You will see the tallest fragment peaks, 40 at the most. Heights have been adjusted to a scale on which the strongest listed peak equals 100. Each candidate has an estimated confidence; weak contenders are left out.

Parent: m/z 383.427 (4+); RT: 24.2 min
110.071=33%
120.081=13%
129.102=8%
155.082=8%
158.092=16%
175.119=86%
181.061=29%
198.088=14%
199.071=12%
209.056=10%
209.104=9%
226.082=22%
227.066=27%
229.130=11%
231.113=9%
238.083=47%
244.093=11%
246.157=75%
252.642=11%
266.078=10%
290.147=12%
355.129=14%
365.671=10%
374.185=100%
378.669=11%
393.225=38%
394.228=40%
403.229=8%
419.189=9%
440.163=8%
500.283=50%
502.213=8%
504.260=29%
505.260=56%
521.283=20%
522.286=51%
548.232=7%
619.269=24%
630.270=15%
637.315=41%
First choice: M(+15.99)IKDAEAHAEEDR
Conf.: 99%
Not ruled out: none in contention
Chemical formula: C61H99N19O25S; Theoretical neutral mass: 1529.6780 Da; Cleavages seen: 6 of 12; Organism: Mycobacterium tuberculosis; Neutral mass: 1529.679 Da; Stretches of unproven order: M1-A7
Fragment assignments:
110.071  H immonium
158.092  y1-NH3
175.119  y1
290.147  y2
378.669  y6²⁺
419.189  y3
548.232  y4
619.269  y5

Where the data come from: In terms of species, the sample is from Mycobacterium tuberculosis H37Rv. Protease used: trypsin. Instrument used: Orbitrap Eclipse.